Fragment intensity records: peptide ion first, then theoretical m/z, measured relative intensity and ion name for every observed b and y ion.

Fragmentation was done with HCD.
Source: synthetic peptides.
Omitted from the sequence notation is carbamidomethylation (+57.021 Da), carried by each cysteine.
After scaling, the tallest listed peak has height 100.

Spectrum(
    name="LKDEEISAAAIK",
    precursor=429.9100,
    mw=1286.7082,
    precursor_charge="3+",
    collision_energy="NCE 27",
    m_z=np.array([147.113, 201.639, 237.158, 242.186, 260.197, 280.674, 308.153, 331.234, 337.216, 357.213, 364.695, 402.271, 408.211, 473.308, 486.256, 560.340, 587.819, 615.298, 673.424, 728.383, 815.415]),
    I=np.array([10, 1, 2, 6, 13, 8, 6, 12, 2, 4, 1, 37, 4, 34, 4, 100, 6, 49, 7, 8, 2]),
    assignment=["y1+", "y4++", "y5++", "b2+", "y2+", "y6++", "b5++", "y3+", "y7++", "b3+", "b6++", "y4+", "b7++", "y5+", "b4+", "y6+", "y11++", "b5+", "y7+", "b6+", "b7+"]
)

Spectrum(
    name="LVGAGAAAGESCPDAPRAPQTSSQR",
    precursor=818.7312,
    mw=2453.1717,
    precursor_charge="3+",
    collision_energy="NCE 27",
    m_z=np.array([175.119, 213.160, 270.181, 341.218, 398.240, 469.277, 540.314, 564.299, 599.818, 611.351, 668.373, 705.858, 706.348, 785.873, 797.415, 829.389, 893.910, 922.421, 957.940, 993.458, 1028.977, 1057.488, 1093.006, 1121.517, 1171.051, 1198.629, 1256.558]),
    I=np.array([2, 17, 14, 8, 3, 10, 10, 5, 24, 8, 1, 13, 10, 8, 2, 24, 14, 100, 89, 80, 21, 59, 7, 69, 2, 4, 1]),
    assignment=["y1+", "b2+", "b3+", "b4+", "b5+", "b6+", "b7+", "y10++", "y11++", "b8+", "b9+", "y13++", "y6+", "y14++", "b10+", "y15++", "y16++", "y17++", "y18++", "y19++", "y20++", "y21++", "y22++", "y23++", "y24++", "y11+", "b14+"]
)

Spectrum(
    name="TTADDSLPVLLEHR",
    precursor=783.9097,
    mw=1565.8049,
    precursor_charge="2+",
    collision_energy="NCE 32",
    m_z=np.array([175.119, 203.103, 312.178, 389.167, 432.259, 441.220, 504.194, 554.305, 591.226, 667.389, 682.862, 704.310, 766.457, 863.510, 976.594, 1063.626, 1178.653, 1293.680, 1364.717]),
    I=np.array([4, 8, 12, 2, 4, 7, 3, 8, 3, 9, 1, 1, 3, 100, 8, 11, 7, 8, 9]),
    assignment=["y1+", "b2+", "y2+", "b4+", "y7++", "y3+", "b5+", "y4+", "b6+", "y5+", "y12++", "b7+", "y6+", "y7+", "y8+", "y9+", "y10+", "y11+", "y12+"]
)

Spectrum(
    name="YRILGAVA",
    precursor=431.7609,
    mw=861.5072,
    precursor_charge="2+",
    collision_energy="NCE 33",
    m_z=np.array([189.123, 320.172, 433.256, 546.340, 603.361, 674.398, 773.467]),
    I=np.array([10, 5, 2, 3, 23, 100, 10]),
    assignment=["y2+", "b2+", "b3+", "b4+", "b5+", "b6+", "b7+"]
)

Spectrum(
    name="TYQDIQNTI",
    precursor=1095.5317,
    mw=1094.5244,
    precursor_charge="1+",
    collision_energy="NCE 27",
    m_z=np.array([265.118, 393.177, 475.251, 508.204, 621.288, 749.346, 964.437]),
    I=np.array([17, 22, 29, 100, 55, 26, 25]),
    assignment=["b2+", "b3+", "y4+", "b4+", "b5+", "b6+", "b8+"]
)